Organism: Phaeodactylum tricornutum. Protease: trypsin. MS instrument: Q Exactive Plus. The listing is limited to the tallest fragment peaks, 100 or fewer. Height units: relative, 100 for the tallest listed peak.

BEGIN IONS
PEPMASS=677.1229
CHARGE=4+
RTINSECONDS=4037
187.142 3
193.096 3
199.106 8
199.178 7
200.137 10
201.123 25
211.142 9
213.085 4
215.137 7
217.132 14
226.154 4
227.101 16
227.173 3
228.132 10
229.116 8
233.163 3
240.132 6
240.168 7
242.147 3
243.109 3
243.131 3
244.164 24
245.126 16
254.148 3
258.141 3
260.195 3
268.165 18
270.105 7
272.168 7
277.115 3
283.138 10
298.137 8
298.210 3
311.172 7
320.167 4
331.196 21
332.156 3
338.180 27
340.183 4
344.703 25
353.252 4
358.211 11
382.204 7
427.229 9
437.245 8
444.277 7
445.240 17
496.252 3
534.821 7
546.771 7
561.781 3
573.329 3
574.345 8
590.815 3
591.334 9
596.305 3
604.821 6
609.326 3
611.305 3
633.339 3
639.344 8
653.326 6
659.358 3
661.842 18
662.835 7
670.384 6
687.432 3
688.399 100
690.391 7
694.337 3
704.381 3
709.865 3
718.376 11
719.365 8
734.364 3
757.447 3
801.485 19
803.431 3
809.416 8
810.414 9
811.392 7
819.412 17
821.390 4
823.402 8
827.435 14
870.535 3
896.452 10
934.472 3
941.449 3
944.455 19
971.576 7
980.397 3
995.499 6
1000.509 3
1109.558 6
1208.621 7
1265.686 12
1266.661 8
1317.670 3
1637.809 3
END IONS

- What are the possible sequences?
  SLHVDKFPANVNISDPGLLPFLSPK
Confidence in the match: 99%

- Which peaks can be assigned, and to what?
  244.16 is y2, 331.20 is y3, 444.28 is y4, 688.40 is y6, 344.70 is y6++, 801.49 is y7, 971.58 is y9, 534.82 is y10++, 201.12 is b2, 338.18 is b3, 437.25 is b4, 827.44 is b7, 1109.56 is b10, 1208.62 is b11, 604.82 is b11++, 661.84 is b12++, 718.38 is b13++, 1637.81 is b15, 819.41 is b15++, 896.45 is b17++, 226.15 is y2-H2O, 573.33 is y5-H2O, 670.38 is y6-H2O, 320.17 is b3-H2O, 809.42 is b7-H2O, 810.41 is b7-NH3, 546.77 is b10-NH3++, 596.31 is b11-NH3++, 653.33 is b12-NH3++, 709.87 is b13-NH3++, 199.18 is internal LL-CO, 200.14 is internal NI-CO, 211.14 is internal LP, 213.09 is internal DP, 217.13 is internal FP-CO, 227.17 is internal LL, 228.13 is internal NI, 245.13 is internal FP, 268.17 is internal PGL, 270.11 is internal DPG, 283.14 is internal PAN, 358.21 is internal LPF, 382.20 is internal PANV, 445.24 is internal PFLS, 496.25 is internal PANVN

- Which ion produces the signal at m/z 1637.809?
  What appears at m/z 1637.809 is b15, namely the first 15 residues (SLHVDKFPANVNISD), charge 1+.

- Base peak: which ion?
  Peak m/z 688.399 -> y6: the last 6 residues (PFLSPK), charge 1+.

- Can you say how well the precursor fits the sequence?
  Error in ppm: +1.4 (calculated m/z 677.1220).